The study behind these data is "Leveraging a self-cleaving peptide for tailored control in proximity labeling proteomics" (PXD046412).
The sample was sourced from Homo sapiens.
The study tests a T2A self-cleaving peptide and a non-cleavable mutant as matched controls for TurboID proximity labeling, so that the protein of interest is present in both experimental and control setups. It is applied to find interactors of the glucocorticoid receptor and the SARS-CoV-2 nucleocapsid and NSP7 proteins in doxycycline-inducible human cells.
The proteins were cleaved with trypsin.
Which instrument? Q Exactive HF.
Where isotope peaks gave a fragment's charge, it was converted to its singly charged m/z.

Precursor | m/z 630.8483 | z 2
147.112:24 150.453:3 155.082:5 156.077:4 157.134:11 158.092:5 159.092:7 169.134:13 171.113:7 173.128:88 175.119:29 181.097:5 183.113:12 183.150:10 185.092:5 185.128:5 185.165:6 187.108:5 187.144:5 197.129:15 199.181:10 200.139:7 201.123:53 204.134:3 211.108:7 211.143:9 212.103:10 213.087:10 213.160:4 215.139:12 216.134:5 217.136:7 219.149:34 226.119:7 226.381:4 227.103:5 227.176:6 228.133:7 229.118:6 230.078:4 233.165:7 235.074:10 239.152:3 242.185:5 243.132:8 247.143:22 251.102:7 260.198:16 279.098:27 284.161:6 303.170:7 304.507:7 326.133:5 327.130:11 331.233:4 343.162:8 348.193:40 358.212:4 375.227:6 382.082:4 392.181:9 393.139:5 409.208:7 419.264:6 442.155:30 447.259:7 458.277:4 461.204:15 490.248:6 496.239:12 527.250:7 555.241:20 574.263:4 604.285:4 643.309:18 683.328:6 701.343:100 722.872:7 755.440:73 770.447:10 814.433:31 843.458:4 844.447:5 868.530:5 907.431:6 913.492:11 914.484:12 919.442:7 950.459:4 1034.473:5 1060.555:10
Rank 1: SIFVLPNDDLK
Assignment confidence: very high, 99%
Other possibilities: none
Matched intensity: 43%
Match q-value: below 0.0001
Source protein: Nucleosome-remodeling factor subunit BPTF (BPTF, Q12830)
Protein positions: 1845-1855
Residues whose order the peaks leave open: S1-I2
Peak labels: 147.112: y1; 173.128: a2; 183.113: b2-18; 201.123: b2; 242.185: y2-18; 260.198: y2; 327.130: internal-PND; 348.193: b3; 375.227: y3; 419.264: a4; 442.155: internal-PNDD; 447.259: b4; 490.248: y4; 555.241: internal-PNDDL; 604.285: y5; 683.328: y6-18; 701.343: y6; 814.433: y7; 913.492: y8; 1060.555: y9